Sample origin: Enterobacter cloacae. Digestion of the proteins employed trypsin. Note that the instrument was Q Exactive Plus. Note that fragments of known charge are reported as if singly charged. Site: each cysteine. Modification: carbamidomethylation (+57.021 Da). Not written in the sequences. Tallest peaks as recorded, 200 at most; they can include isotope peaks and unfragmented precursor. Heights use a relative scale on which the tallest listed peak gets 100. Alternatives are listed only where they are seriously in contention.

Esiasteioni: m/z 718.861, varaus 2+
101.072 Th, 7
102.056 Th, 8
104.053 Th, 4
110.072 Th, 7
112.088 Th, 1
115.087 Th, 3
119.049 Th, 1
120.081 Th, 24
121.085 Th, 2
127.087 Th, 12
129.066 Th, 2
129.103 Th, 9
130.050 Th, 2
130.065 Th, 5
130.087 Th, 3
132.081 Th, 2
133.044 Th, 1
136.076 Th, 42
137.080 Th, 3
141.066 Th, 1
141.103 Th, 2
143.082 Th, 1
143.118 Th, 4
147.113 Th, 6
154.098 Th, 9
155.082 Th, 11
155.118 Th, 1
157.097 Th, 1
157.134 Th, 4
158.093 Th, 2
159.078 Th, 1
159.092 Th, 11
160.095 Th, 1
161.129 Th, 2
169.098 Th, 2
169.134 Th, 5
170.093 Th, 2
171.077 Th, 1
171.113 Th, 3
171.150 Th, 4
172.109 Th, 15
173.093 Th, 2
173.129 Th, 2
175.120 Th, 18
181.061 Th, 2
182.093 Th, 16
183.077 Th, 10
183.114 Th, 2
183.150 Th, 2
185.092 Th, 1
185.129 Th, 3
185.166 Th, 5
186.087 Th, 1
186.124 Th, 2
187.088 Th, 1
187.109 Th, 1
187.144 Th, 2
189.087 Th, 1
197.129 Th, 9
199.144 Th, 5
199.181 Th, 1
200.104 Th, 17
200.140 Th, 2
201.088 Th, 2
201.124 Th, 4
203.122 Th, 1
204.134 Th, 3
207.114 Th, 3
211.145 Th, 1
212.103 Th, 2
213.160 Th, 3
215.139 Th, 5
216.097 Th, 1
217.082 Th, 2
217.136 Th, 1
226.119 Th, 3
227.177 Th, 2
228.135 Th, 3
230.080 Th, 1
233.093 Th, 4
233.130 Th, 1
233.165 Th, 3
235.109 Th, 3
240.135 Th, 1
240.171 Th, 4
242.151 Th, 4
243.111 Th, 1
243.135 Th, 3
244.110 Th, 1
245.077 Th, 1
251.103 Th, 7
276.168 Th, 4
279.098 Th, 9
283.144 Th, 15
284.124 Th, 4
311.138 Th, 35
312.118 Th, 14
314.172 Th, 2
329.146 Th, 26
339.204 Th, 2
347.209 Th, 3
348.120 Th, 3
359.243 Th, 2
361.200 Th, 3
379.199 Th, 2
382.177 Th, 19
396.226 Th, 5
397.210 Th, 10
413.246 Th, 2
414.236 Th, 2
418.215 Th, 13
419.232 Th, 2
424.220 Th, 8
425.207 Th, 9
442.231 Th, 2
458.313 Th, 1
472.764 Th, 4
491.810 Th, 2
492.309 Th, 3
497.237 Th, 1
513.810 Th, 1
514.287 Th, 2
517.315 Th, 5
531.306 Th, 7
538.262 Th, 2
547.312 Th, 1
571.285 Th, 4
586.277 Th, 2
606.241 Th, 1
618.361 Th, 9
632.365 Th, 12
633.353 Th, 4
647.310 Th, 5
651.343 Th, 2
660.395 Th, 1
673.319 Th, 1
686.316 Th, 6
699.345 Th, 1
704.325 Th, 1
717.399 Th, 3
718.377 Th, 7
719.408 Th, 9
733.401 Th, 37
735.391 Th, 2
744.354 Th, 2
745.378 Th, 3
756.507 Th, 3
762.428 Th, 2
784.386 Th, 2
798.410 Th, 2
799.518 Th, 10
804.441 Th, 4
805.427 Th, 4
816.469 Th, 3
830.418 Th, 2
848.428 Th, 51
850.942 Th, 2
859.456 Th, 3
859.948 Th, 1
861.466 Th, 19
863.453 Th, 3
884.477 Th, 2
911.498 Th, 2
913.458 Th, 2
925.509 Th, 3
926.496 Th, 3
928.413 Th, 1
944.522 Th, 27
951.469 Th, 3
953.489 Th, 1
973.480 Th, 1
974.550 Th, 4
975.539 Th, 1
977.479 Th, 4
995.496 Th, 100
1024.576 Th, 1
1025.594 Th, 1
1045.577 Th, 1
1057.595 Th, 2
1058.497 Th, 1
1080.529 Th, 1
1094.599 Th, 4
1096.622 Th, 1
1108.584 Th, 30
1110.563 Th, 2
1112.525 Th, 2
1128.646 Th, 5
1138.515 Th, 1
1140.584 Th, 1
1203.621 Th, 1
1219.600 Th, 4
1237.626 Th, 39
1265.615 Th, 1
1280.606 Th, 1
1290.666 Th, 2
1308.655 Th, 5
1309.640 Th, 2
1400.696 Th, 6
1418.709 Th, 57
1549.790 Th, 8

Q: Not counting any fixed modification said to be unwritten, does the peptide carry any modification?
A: No, none.

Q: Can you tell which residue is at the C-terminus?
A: Arginine, symbol R.

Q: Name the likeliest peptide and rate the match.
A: QAEIFDTTIGWR (probable, 85%); QAEIFDTTLGWR (outside chance, 15%)
The I/L forms fit the peaks equally well.

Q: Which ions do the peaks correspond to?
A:
y(1) +R	175.120
y(2) +W	361.200
y(4) +IG	531.306
y(6) +TT	733.401
y(7) +D	848.428
y(8) +F	995.496
y(9) +I	1108.584
y(10) +E	1237.626
y(11) +A	1308.655
b(2) +QA	200.104
b(3) +E	329.146
b(4) +I	442.231
b(6) +FD	704.325
y(1)-NH3	158.093
y(7)-H2O	830.418
y(8)-H2O	977.479
b(2)-H2O	182.093
b(2)-NH3	183.077
b(3)-H2O	311.138
b(3)-NH3	312.118
b(4)-H2O	424.220
b(4)-NH3	425.207
b(5)-H2O	571.285
b(6)-H2O	686.316
a(1)	101.072
a(2)	172.109
a(4)	414.236
int IG-CO	143.118
int IG	171.113
int AE-CO	173.093
int TI-CO	187.144
int DT-CO	189.087
int TI-H2O	197.129
int AE	201.088
int TI	215.139
int DT	217.082
int EI	243.135
int GW	244.110
int AEI	314.172
E immonium	102.056
R-NH3 immonium	112.088
F immonium	120.081
W immonium	159.092
F immonium+i	121.085
W immonium+i	160.095

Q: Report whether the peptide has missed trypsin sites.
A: It has none.

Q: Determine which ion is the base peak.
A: m/z 995.496 represents y(8), namely the last 8 residues (FDTTIGWR), charge 1+.